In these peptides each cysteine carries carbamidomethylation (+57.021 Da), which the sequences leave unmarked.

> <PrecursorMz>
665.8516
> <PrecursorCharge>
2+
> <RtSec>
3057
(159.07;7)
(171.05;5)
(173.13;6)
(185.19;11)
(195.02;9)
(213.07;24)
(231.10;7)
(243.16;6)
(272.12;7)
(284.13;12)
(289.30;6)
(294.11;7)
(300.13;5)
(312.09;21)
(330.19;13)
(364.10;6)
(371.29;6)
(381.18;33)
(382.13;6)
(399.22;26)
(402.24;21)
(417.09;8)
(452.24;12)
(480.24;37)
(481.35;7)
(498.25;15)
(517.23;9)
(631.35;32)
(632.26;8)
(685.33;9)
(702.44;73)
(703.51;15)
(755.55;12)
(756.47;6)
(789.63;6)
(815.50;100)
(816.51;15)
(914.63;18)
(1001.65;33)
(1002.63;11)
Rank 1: ETVSVIANDLNR (99%)
Molecular formula: C55H95N17O21; Calculated mass: 1329.6888 Da; Precursor error: -0.1 ppm; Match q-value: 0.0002
Peak assignments:
- y2 +NR, 289.30
- y3 +L, 402.24
- y4 +D, 517.23
- y5 +N, 631.35
- y6 +A, 702.44
- y7 +I, 815.50
- y8 +V, 914.63
- y9 +S, 1001.65
- b2 +ET, 231.10
- b3 +V, 330.19
- b4 +S, 417.09
- y2-NH3, 272.12
- y6-NH3, 685.33
- b2-H2O, 213.07
- b3-H2O, 312.09
- b4-H2O, 399.22
- b5-H2O, 498.25
- y5 isotope, 632.26
- y6 isotope, 703.51
- y7 isotope, 816.51
- y9 isotope, 1002.63

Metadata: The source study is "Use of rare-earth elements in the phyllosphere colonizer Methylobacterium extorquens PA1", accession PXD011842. This one is from Methylorubrum extorquens PA1. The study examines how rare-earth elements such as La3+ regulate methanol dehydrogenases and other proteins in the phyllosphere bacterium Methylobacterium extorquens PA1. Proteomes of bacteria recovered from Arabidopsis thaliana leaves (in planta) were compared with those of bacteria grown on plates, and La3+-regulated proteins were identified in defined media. Recorded for this sample: strain: PA1; material: bacterial cells. The digest was prepared with trypsin. Instrument: Orbitrap Fusion; fragmentation: HCD. Fragments were measured at unit resolution, so match them within 0.5 m/z.